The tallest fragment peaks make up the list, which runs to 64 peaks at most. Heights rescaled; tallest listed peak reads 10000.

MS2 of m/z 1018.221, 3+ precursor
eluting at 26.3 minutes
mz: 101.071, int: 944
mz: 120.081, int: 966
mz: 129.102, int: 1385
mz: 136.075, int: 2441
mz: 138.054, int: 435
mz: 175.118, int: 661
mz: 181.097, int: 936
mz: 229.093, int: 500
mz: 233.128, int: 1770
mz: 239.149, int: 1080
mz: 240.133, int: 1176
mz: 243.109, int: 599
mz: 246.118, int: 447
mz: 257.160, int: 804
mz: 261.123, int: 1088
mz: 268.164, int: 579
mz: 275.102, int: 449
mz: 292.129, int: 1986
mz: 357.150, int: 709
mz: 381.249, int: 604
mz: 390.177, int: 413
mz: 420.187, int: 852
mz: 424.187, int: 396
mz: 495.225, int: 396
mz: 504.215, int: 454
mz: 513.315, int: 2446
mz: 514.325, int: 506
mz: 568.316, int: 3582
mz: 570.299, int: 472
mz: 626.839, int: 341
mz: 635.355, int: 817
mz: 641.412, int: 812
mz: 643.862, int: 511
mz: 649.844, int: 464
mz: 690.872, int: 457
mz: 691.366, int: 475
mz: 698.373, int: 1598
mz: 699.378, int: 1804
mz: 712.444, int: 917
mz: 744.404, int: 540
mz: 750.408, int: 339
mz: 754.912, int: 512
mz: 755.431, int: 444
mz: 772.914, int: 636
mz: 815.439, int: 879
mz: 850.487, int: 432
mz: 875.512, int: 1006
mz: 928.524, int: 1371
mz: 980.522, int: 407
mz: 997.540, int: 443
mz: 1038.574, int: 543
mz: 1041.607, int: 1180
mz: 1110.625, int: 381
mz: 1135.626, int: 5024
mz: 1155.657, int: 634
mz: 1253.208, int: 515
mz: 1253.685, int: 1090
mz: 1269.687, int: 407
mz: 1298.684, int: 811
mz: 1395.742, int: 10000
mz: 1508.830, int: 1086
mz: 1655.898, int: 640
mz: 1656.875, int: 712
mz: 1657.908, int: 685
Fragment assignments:
immonium Q: 101.071
immonium F: 120.081
immonium Y: 136.075
y1: 175.118
int NN: 229.093
int PY-CO: 233.128
int PAA: 240.133
int NQ: 243.109
y5 2+: 257.160
int PY: 261.123
int PVA: 268.164
b2-NH3: 275.102
b2: 292.129
int NNQ: 357.150
int PVAL: 381.249
int NQF: 390.177
b3: 420.187
int YPY: 424.187
int PYYA: 495.225
int NNQF: 504.215
y5: 513.315
y10 2+: 568.316
b11-NH3 2+: 626.839
b11 2+: 635.355
y6: 641.412
y11 2+: 649.844
b12-NH3 2+: 690.872
y12 2+: 698.373
b12 2+: 699.378
y7: 712.444
b6: 744.404
y13 2+: 754.912
b13 2+: 772.914
b7: 815.439
y8: 875.512
b8: 928.524
y9: 1038.574
b9: 1041.607
y10: 1135.626
b10: 1155.657
b11: 1269.687
y11: 1298.684
y12: 1395.742
y13: 1508.830
y14: 1655.898
b14: 1657.908
Top candidate: YQQKPVALINNQFLPYPYYAKPAAVR - 99%
Mods: none
Formula: C146H218N36O36
Theoretical neutral mass: 3051.6334 Da
Intensity explained: 84%
Bonds covered: 19 of 25
Protein: Kappa-casein (CSN3, P02668)
Protein's organism: Bos taurus
Measured neutral mass: 3051.641 Da
Peptide ends: one end was not made by the enzyme

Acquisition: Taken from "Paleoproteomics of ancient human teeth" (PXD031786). Sample species: Homo sapiens. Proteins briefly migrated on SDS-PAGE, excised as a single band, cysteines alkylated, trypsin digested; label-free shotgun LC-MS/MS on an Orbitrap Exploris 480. The sample: material: ancient tooth. Digested with trypsin. Tandem mass spectra were obtained on Orbitrap Exploris 480.